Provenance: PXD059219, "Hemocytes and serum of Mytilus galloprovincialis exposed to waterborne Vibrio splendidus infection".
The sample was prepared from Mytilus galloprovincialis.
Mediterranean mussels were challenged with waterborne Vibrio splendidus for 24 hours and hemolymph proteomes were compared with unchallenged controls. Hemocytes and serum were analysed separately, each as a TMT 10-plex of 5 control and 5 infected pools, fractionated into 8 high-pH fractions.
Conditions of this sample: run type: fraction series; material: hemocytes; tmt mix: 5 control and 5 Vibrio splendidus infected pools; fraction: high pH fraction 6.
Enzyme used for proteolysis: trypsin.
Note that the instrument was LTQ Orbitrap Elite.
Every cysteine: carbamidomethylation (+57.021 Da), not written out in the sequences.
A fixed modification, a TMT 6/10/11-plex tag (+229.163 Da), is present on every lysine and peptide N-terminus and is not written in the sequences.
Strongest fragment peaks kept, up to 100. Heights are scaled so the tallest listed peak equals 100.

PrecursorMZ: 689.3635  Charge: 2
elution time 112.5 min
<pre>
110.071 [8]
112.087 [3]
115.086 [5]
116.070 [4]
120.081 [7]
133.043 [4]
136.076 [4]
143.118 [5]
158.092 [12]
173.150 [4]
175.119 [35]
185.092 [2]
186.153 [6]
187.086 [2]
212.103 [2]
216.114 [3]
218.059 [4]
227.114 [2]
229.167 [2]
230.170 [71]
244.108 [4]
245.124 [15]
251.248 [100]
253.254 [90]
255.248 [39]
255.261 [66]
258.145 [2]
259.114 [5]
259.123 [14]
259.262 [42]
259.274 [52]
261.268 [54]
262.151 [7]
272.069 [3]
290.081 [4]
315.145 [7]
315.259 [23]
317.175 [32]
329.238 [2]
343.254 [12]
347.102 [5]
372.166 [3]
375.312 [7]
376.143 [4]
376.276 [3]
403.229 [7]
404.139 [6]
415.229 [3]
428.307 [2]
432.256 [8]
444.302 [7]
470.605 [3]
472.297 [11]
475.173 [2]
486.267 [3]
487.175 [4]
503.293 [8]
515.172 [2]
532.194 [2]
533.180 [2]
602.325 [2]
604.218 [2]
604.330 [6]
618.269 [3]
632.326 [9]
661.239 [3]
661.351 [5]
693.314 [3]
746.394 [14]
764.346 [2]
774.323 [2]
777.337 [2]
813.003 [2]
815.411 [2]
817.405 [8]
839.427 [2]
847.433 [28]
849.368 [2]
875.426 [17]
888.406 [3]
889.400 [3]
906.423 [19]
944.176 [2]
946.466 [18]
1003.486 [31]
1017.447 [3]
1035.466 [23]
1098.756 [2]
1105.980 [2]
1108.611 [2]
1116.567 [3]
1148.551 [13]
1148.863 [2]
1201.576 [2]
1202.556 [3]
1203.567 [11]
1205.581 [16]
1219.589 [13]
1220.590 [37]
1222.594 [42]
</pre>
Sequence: LECGWAGISR (prob. 0.99)
Formula: C57[13C]4H97N16[15N]O17S | Calculated monoisotopic mass: 1376.7074 Da | Explained intensity: 35% | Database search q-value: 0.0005 | Protein match: P-type domain-containing protein (MGAL_10B024300, A0A8B6FSJ9) | Position in protein: 75-84 | Species: Mytilus galloprovincialis
Annotation: Imm-R-NH3 at 112.087 | Imm-C(cam) at 133.043 | y1-NH3+ at 158.092 | y1+ at 175.119 | cleaved tag at 230.170 | y2-NH3+ at 245.124 | internal GIS at 258.145 | y2+ at 262.151 | internal GWA at 315.145 | a1+ at 315.259 | b1+ at 343.254 | internal ECG at 347.102 | internal GWAG at 372.166 | internal CGW at 404.139 | y4-NH3+ at 415.229 | y4+ at 432.256 | a2+ at 444.302 | b2+ at 472.297 | internal CGWA at 475.173 | y5-NH3+ at 486.267 | y5+ at 503.293 | internal ECGW at 533.180 | a3+ at 604.330 | b3+ at 632.326 | y7+ at 746.394 | a5+ at 847.433 | b5+ at 875.426 | y8-H2O+ at 888.406 | y8-NH3+ at 889.400 | y8+ at 906.423 | b6+ at 946.466 | b7+ at 1003.486 | y9-H2O+ at 1017.447 | y9+ at 1035.466 | b8+ at 1116.567